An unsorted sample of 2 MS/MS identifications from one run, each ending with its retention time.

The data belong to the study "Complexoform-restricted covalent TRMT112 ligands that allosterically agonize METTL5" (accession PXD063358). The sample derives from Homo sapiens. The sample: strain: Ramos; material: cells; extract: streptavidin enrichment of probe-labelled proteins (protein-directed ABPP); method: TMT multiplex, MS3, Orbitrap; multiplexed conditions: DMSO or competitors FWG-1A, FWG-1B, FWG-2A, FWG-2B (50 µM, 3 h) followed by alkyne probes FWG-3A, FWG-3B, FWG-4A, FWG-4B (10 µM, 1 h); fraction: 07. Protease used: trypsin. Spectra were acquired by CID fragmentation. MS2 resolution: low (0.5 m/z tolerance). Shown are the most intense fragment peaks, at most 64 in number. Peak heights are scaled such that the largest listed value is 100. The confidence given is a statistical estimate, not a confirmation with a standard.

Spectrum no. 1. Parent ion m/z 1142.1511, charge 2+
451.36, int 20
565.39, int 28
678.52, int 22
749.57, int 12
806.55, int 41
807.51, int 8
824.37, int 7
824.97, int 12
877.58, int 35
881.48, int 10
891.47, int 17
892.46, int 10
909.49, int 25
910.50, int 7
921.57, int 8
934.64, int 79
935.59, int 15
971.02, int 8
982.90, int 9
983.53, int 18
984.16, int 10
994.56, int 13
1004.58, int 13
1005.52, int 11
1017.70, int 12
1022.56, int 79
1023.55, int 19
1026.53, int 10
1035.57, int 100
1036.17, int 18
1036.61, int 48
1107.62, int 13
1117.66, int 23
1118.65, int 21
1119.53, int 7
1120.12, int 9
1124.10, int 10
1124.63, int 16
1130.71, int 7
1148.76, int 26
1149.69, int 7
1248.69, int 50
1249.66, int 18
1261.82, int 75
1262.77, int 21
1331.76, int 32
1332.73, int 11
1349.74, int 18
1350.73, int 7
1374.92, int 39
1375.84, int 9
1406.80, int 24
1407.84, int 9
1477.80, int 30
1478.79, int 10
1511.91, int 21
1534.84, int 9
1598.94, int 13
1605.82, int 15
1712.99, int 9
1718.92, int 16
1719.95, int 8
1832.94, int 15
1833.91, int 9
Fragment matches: [(451.36, "y1 +K[TMTpro]"), (565.39, "y2 +N"), (678.52, "y3 +L"), (749.57, "y4 +A"), (806.55, "y5 +G"), (877.58, "y6 +A"), (934.64, "y7 +G"), (1035.57, "y8 +T"), (1148.76, "y9 +L"), (1261.82, "y10 +I"), (1374.92, "y11 +L"), (1511.91, "y12 +H"), (1598.94, "y13 +S"), (1712.99, "y14 +N"), (921.57, "y15²⁺ +E"), (971.02, "y16²⁺ +V"), (909.49, "b8"), (1022.56, "b9 +L"), (1248.69, "b11 +IL"), (1349.74, "b12 +T"), (1406.80, "b13 +G"), (1477.80, "b14 +A"), (1534.84, "b15 +G"), (1605.82, "b16 +A"), (1718.92, "b17 +L"), (1832.94, "b18 +N"), (1017.70, "y8-H2O"), (1130.71, "y9-H2O"), (891.47, "b8-H2O"), (1004.58, "b9-H2O"), (1117.66, "b10-H2O"), (1331.76, "b12-H2O"), (881.48, "a8"), (994.56, "a9"), (1107.62, "a10"), (807.51, "y5 iso1"), (910.50, "b8 iso1"), (935.59, "y7 iso1"), (1023.55, "b9 iso1"), (1149.69, "y9 iso1"), (1249.66, "b11 iso1"), (1262.77, "y10 iso1"), (1350.73, "b12 iso1"), (1375.84, "y11 iso1"), (1407.84, "b13 iso1"), (1478.79, "b14 iso1"), (1719.95, "b17 iso1"), (1833.91, "b18 iso1")]
Top candidate: TIQVENSHLILTGAGALNK[TMTpro]
Est. probability: 0.99
tR = 70.5 min

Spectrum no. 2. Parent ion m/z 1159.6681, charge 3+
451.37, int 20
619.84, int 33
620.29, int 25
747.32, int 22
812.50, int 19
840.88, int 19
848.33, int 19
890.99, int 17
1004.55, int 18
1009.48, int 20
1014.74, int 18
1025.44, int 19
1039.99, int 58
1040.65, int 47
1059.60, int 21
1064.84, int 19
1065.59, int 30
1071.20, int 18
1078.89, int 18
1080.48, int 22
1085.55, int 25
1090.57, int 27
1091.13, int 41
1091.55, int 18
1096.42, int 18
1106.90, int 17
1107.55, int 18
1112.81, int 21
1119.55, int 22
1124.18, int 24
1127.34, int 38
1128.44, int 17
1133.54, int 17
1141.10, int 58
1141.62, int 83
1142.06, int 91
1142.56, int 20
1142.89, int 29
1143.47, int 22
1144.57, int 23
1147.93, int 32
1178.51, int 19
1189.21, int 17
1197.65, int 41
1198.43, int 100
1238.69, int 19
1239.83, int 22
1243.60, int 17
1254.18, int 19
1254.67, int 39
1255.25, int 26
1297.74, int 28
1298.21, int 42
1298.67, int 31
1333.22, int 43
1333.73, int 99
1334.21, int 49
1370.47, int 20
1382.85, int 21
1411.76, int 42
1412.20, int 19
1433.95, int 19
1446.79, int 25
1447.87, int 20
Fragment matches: [(451.37, "y1 +K[TMTpro]"), (1238.69, "y5"), (620.29, "y5²⁺"), (1091.13, "y14²⁺"), (1141.10, "y15²⁺ +T"), (1197.65, "y16²⁺ +L"), (1254.67, "y17²⁺ +L"), (1298.21, "y18²⁺ +S"), (1333.73, "y19²⁺ +A"), (1382.85, "y20²⁺ +V"), (1411.76, "y21²⁺ +G"), (812.50, "b9")]
Top candidate: TALLDAAGVASLLTTAEVVVTEIPK[TMTpro]EEK[TMTpro]
Est. probability: 0.99
tR = 172.5 min